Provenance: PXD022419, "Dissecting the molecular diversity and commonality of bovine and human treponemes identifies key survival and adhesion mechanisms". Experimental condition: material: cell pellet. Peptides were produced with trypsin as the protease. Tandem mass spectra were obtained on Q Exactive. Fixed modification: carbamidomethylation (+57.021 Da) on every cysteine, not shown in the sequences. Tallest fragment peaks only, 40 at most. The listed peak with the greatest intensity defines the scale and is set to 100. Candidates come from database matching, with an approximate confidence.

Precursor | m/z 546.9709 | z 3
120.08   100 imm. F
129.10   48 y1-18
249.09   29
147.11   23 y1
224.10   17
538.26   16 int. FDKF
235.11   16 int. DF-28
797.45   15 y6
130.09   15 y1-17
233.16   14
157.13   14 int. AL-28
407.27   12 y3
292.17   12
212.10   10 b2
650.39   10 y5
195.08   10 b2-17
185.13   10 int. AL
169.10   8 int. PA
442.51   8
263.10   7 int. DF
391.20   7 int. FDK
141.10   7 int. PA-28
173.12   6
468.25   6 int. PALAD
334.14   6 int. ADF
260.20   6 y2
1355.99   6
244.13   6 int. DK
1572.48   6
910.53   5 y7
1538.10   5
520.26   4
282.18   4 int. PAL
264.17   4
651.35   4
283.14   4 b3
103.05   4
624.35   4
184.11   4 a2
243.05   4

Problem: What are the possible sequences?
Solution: NPALADFLFDKFIK
Posterior probability: 99%

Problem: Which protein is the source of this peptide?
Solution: VpsA (A0A191VM26, Treponema phagedenis), residues 119 to 132 (not unique: other genes encoding it, 2).

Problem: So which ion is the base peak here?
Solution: The ion imm. F gives the peak at m/z 120.08; it corresponds to the immonium ion of phenylalanine.

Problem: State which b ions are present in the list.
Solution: b2 and b3.

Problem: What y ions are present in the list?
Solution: y1, y2, y3, y5, y6 and y7.